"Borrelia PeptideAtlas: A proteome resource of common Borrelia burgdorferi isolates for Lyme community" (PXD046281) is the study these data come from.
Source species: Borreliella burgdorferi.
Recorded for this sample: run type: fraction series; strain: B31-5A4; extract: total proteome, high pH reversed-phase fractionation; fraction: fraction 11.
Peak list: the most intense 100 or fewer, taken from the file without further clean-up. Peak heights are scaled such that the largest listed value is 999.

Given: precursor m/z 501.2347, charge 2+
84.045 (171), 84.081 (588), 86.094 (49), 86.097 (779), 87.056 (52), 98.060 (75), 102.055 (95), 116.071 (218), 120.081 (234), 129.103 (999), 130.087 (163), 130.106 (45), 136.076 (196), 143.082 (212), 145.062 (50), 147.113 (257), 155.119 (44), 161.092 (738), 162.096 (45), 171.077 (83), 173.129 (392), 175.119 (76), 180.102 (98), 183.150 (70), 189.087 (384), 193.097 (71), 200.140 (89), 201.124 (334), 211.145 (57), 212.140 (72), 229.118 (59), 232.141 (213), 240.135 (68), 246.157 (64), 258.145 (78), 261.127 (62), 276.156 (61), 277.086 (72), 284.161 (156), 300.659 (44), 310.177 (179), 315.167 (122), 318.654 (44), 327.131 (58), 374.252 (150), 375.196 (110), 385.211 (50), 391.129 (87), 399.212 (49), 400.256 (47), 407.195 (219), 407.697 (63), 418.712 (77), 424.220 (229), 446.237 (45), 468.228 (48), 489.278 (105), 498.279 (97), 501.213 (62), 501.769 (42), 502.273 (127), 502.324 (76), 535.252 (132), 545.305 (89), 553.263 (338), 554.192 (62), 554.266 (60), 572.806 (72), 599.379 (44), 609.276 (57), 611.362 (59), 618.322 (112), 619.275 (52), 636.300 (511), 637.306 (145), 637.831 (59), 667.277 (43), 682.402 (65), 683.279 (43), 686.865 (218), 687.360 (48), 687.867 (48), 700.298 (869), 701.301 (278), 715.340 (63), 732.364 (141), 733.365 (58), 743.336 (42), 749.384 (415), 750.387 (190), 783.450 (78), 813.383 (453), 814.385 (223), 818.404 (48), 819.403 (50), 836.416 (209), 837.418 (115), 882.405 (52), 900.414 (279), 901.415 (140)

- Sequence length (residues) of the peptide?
  The peptide is 8 residues long.

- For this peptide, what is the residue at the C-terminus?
  Lysine, symbol K.

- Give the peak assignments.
  147.113: y1 +K, 310.177: y2 +Y, 424.220: y3 +N, 553.263: y4 +E, 700.298: y5 +M(+15.99), 813.383: y6 +L, 407.195: y6^2, 900.414: y7 +S, 189.087: b2 +TS, 129.103: y1-H2O, 130.087: y1-NH3, 535.252: y4-H2O, 636.300: y5-CH4SO, 749.384: y6-CH4SO, 375.196: y6-CH4SO^2, 836.416: y7-CH4SO, 882.405: y7-H2O, 171.077: b2-H2O, 284.161: b3-H2O, 385.211: b4-CH4SO, 161.092: a2, 391.129: internal M(+15.99)EN, 554.192: internal M(+15.99)ENY, 84.045: immonium E-H2O, 84.081: immonium K-NH3, 86.097: immonium L/I, 87.056: immonium N, 102.055: immonium E, 136.076: immonium Y, 130.106: y1-H2O+i, 162.096: a2+i, 407.697: y6^2+i, 554.266: y4+i, 637.306: y5-CH4SO+i, 701.301: y5+i, 750.387: y6-CH4SO+i, 814.385: y6+i, 837.418: y7-CH4SO+i, 901.415: y7+i

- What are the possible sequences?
  TSLM(+15.99)ENYK (almost certain, 99%)

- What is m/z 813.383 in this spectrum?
  What appears at m/z 813.383 is y6, namely the last 6 residues (LMENYK), charge 1+.

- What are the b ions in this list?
  b2.